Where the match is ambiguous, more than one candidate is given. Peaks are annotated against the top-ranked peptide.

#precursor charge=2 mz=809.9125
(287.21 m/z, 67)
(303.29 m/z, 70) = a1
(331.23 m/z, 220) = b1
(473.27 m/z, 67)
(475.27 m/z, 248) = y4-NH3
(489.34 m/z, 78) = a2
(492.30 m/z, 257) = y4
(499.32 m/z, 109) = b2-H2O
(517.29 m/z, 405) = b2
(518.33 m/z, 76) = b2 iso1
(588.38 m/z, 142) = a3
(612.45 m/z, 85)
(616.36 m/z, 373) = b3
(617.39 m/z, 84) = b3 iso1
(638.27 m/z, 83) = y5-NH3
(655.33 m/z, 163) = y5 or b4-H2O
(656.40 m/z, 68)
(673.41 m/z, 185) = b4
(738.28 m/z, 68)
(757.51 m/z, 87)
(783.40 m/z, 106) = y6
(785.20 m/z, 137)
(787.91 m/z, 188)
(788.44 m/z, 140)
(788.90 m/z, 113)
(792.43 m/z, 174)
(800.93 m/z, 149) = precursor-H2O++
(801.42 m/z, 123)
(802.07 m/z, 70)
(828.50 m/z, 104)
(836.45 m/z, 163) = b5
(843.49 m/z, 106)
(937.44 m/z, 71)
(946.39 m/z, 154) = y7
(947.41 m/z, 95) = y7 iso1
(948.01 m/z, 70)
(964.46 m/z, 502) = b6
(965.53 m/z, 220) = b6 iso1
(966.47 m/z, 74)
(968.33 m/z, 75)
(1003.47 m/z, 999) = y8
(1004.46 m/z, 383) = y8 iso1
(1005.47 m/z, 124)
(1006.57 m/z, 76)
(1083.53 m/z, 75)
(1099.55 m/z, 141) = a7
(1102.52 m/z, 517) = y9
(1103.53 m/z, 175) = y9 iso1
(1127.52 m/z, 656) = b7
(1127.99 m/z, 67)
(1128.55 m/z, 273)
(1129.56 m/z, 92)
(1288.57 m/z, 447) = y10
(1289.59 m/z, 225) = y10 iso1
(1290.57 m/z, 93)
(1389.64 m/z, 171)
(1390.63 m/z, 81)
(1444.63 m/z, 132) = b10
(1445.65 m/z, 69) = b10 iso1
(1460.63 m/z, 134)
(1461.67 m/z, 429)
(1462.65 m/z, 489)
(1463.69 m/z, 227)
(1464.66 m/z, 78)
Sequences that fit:
* [TMT6plex]-TWVGYQYPGYR, probability 0.99
PTMs: a TMT 6/10/11-plex tag on the N-terminus
Molecular formula: C75[13C]4H108N17[15N]O19
Calculated mass: 1617.8143 Da
Mass error: -2.4 ppm
Matched intensity: 64%
Residues whose order the peaks leave open: P8-Y10

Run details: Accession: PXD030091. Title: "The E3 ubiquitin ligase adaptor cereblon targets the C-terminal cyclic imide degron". The study's record names Homo sapiens and Bos taurus. The sample: material: eye lens; extract: tryptic peptides, high-pH reversed-phase fraction; fraction: 4. Digestion of the proteins employed trypsin. Data were collected with CID fragmentation on Orbitrap Fusion Lumos. The fragment scans are low resolution (about ±0.5 m/z).